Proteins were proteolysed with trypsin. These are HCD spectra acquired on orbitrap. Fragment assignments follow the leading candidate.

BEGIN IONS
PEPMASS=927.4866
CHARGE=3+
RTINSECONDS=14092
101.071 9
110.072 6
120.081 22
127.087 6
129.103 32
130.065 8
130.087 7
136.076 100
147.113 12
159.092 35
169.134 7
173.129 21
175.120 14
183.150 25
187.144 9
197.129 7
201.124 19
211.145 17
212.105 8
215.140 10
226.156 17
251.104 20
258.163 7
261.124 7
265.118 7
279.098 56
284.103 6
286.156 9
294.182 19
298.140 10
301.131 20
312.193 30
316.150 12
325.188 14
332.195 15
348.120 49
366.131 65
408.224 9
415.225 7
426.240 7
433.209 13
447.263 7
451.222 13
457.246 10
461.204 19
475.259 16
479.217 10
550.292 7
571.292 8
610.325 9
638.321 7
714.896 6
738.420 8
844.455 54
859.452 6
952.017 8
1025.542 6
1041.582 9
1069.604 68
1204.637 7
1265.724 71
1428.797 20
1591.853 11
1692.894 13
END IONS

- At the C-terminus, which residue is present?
  K, lysine.

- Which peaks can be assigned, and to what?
  101.071 immonium Q, 129.103 y(1)-H2O, 130.087 y(1)-NH3, 136.076 immonium Y, 147.113 y(1), 159.092 immonium W, 169.134 PV-CO internal, 173.129 SI-CO internal, 183.150 PI-CO internal, 187.144 IT-CO internal, 197.129 PV internal, 201.124 SI internal, 211.145 PI internal, 212.105 NP internal, 215.140 IT internal, 226.156 PK internal, 251.104 a(2), 258.163 VW-CO internal, 261.124 YP internal, 265.118 TY internal, 279.098 b(2), 286.156 VW internal, 294.182 PVP internal, 298.140 DSI-H2O internal, 301.131 WN internal, 312.193 PIT internal, 316.150 DSI internal, 325.188 NPI internal, 332.195 y(3), 348.120 b(3)-H2O, 366.131 b(3), 451.222 a(4), 457.246 YPVP internal, 461.204 b(4)-H2O, 475.259 PITY internal, 479.217 b(4), 638.321 PITYY internal, 714.896 y(13)++, 844.455 y(8), 952.017 y(17)++, 1069.604 y(10), 1265.724 y(12), 1428.797 y(13), 1591.853 y(14), 1692.894 y(15)

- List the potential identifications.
  YDSIVWNPITYYPVPKPSTQVGQK (firm, 99%)

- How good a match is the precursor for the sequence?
  We calculate m/z 927.4813, so the error is +5.7 ppm.

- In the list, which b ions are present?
  b2, b3 and b4.

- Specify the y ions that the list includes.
  y1, y3, y8, y10, y12, y13, y14, y15 and y17.